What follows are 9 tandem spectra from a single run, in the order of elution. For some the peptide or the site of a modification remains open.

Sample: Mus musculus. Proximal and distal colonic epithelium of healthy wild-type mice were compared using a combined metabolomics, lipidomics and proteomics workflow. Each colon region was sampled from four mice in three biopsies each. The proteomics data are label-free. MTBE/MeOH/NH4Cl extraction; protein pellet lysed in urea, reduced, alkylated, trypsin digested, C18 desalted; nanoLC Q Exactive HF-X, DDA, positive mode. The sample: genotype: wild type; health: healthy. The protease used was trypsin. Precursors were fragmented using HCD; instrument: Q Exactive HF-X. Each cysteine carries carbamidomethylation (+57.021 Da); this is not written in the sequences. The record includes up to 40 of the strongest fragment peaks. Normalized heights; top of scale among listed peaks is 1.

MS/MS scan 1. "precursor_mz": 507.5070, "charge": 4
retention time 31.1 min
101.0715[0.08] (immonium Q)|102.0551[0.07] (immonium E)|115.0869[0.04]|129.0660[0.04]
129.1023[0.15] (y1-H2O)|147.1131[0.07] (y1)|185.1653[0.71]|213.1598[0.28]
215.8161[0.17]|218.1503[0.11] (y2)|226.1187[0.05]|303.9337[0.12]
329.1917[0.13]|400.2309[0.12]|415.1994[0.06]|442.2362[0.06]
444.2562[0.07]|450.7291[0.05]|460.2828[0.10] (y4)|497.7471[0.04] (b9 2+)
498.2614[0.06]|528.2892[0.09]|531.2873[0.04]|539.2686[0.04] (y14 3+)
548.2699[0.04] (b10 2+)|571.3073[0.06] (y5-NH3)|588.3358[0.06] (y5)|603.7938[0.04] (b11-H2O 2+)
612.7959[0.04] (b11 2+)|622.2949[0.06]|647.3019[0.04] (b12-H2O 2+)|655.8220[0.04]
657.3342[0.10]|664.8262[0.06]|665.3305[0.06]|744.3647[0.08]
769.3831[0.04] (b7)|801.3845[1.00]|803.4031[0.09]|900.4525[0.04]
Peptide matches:
  KGPENKDPQTESQQLEAK (confidence 0.90)
Matched intensity: 22%
Taxon: Mus musculus
Stretches of unproven order: K1-E4, N5-D7, P8-Q9, S12-Q13, L15-E16
Apparently also in the isolation window: LVGSEQAPGR (2+, m/z 507.27): b2 at 213.1598, y3 at 329.1917, y4 at 400.2309, y5 at 528.2892, y6 at 657.3342, y7 at 744.3647, y8 at 801.3845, y9 at 900.4525

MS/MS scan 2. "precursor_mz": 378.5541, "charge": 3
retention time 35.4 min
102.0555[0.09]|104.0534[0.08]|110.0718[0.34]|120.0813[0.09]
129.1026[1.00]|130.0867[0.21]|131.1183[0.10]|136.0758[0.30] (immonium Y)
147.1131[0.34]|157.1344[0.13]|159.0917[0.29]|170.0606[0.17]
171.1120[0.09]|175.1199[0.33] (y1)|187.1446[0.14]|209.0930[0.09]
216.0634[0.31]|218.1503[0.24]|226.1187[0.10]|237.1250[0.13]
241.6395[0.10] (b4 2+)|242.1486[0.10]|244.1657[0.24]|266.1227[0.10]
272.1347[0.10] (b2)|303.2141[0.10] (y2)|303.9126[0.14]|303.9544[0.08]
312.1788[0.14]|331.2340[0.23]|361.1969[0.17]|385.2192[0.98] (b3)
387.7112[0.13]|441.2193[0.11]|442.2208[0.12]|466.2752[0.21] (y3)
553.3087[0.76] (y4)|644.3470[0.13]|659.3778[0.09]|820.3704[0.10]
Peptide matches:
  DRIPVSYKR (confidence 0.99)
Matched intensity: 33%
Taxon: Mus musculus
Stretches of unproven order: D1-R2

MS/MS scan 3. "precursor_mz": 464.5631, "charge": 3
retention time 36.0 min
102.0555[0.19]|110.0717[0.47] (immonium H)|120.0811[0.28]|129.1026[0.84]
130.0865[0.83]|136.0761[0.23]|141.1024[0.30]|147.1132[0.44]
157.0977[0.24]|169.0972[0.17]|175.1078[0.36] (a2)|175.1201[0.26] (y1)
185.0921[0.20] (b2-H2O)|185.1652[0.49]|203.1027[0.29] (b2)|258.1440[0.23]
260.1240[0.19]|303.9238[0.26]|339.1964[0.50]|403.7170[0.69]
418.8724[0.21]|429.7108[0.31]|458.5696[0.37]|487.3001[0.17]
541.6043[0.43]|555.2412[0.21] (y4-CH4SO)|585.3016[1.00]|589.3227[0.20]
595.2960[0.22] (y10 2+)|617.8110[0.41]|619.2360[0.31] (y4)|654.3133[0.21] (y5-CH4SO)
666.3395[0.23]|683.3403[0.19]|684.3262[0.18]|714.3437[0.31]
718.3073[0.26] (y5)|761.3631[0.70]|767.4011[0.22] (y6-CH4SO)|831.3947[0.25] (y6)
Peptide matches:
  TTTSAVIVHCM[Oxidation]R (confidence 0.80)
  TTTSAVM[Oxidation]VHCLR (confidence 0.10)
More than one sequence is compatible with the scan.

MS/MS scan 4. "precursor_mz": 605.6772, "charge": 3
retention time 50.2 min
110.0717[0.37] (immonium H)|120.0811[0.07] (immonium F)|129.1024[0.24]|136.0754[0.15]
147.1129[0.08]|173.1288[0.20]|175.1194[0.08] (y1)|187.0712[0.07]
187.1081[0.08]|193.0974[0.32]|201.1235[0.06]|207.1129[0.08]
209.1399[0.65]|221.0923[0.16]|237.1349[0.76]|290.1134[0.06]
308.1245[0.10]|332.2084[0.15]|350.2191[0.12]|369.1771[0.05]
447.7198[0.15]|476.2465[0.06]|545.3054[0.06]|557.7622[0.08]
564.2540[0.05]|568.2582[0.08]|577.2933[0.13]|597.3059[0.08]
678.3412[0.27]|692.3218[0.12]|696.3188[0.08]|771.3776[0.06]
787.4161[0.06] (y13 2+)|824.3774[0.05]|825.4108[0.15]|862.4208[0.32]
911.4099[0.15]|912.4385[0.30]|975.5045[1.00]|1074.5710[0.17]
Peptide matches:
  LKEVVLDTHTTQFKR (confidence 0.60)
Apparently also in the isolation window: HVIGLQMGSNR (2+, m/z 606.32): b2 at 237.1349, b3 at 350.2191, y5 at 564.2540, y8 at 862.4208, y9 at 975.5045, y10 at 1074.5710

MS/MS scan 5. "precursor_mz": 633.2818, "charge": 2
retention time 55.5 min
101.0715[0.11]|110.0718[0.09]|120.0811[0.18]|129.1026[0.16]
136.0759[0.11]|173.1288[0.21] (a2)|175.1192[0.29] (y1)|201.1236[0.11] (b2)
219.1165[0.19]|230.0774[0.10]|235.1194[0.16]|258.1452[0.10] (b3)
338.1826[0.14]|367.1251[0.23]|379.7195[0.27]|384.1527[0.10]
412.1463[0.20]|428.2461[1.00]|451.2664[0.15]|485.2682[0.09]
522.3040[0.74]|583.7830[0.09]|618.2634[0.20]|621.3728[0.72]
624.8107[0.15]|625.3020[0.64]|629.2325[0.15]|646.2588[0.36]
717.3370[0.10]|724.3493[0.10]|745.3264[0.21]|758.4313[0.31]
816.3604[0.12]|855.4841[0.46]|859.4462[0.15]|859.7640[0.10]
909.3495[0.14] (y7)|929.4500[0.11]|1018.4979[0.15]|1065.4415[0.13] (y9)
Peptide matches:
  TVGVWDCDTGR (confidence 0.90)
Matched intensity: 11%
Taxon: Mus musculus
Stretches of unproven order: T1-V2, W5-G10

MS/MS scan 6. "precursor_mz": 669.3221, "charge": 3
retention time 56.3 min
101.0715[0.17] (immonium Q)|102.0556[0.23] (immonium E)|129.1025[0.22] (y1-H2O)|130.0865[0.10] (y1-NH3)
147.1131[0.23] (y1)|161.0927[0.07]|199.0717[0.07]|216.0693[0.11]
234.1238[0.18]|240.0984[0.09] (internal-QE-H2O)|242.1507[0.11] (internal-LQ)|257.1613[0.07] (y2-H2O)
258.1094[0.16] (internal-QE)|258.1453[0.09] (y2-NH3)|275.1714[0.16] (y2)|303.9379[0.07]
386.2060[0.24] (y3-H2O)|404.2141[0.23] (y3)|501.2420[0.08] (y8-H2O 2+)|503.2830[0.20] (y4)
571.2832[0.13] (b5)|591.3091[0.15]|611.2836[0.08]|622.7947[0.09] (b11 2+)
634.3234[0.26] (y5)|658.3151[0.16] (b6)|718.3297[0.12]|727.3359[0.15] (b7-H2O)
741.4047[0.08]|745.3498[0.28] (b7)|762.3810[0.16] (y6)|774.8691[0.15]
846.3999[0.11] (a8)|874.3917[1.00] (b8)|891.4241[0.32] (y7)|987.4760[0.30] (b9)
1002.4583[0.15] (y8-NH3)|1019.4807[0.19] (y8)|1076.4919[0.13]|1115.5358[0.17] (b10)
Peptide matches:
  RLDGESSELQEQMVEQK (confidence 0.99)
Matched intensity: 83%
Taxon: Mus musculus
Stretches of unproven order: R1-E5

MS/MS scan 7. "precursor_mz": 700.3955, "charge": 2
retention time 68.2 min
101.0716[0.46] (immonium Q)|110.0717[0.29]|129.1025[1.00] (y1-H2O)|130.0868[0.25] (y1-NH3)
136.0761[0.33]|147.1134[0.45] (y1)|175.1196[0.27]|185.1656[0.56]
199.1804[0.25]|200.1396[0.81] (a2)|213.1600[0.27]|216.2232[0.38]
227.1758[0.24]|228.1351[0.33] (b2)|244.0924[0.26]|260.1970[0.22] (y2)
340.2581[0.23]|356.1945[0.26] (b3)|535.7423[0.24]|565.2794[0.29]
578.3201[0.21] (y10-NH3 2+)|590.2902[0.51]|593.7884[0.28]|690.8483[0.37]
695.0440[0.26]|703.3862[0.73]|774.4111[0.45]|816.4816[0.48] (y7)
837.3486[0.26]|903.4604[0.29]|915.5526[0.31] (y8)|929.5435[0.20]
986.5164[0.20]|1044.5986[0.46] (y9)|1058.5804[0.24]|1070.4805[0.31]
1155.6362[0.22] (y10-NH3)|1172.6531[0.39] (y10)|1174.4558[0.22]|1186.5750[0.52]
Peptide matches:
  NLQEVLGEEKLK (confidence 0.99)
Matched intensity: 41%
Taxon: Mus musculus
Stretches of unproven order: N1-L2, L6-K10

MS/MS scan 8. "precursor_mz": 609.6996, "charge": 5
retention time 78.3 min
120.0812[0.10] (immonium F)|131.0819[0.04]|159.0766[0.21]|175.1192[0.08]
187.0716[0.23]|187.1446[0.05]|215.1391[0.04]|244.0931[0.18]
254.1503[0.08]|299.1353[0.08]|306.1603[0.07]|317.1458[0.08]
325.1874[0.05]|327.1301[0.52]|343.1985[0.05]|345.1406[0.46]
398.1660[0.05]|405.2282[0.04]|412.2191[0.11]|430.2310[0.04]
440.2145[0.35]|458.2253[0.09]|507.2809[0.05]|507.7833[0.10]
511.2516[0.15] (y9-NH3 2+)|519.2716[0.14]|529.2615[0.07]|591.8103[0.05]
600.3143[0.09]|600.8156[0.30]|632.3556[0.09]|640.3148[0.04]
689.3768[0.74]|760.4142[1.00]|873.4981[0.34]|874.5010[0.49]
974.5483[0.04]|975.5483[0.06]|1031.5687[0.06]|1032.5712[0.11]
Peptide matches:
  FLEEAKNHYQAEVFSVNFAESEEAKK (confidence 0.45)

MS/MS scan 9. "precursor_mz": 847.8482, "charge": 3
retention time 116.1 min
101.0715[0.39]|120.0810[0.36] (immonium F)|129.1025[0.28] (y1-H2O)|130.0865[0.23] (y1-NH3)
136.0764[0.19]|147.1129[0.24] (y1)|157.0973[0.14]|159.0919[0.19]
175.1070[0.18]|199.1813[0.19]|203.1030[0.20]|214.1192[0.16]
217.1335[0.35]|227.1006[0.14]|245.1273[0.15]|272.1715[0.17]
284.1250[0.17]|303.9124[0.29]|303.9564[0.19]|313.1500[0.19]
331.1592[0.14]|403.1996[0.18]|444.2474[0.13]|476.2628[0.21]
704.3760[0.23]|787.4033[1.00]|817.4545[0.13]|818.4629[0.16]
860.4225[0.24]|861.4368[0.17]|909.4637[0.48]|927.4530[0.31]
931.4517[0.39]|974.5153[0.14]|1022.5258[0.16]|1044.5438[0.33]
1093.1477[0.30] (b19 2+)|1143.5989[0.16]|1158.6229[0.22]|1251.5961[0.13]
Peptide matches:
  LVINEPNRLPLFDAIRPLIPLK (confidence 0.60)